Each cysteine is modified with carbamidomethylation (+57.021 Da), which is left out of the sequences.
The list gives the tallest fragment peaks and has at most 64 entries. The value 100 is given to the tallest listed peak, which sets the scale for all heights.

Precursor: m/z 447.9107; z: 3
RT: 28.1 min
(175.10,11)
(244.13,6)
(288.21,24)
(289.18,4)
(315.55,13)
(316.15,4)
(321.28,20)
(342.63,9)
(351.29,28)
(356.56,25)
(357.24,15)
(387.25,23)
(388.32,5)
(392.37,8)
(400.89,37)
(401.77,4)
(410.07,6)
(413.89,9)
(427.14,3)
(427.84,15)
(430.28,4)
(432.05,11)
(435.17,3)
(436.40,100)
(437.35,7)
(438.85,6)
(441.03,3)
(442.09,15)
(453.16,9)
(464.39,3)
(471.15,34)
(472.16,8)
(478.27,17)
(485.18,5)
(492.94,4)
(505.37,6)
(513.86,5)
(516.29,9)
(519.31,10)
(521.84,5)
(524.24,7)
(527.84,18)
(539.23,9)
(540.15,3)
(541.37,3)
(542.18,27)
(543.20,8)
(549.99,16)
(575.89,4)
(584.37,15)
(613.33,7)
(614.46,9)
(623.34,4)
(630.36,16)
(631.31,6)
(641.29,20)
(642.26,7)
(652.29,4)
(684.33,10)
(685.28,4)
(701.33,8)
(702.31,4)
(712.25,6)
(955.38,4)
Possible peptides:
* GGEGGIAVANEVIR | very strong, 99%
Modifications: none; Calculated monoisotopic mass: 1340.7048 Da; Mass error: +4.1 ppm; Measured neutral mass: 1340.710 Da
Matched peaks:
mz,ion
175.10,y1
244.13,b3
288.21,y2
321.28,b8²⁺
351.29,y6²⁺
356.56,b9²⁺
387.25,y3
388.32,y3 13C
400.89,y7²⁺
413.89,b10²⁺
436.40,y8²⁺
442.09,p-H2O³⁺
453.16,b6-H2O
471.15,b6
472.16,b6 13C
478.27,b11²⁺
492.94,y9²⁺
516.29,y4
524.24,b7-H2O
527.84,b12²⁺
542.18,b7
543.20,b7 13C
549.99,y11²⁺
584.37,b13²⁺
614.46,y12²⁺
623.34,b8-H2O
630.36,y5
631.31,y5 13C
641.29,b8
642.26,b8 13C
684.33,y6-NH3
685.28,y6-NH3 13C
701.33,y6
702.31,y6 13C
712.25,b9
955.38,b11

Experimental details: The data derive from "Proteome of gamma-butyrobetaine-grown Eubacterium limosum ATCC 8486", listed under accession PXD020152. Sample origin: Eubacterium limosum. The protein sample was treated with trypsin for digestion. Tandem mass spectra were obtained on Orbitrap Fusion. Fragment masses are of low resolution, good to about 0.5 m/z.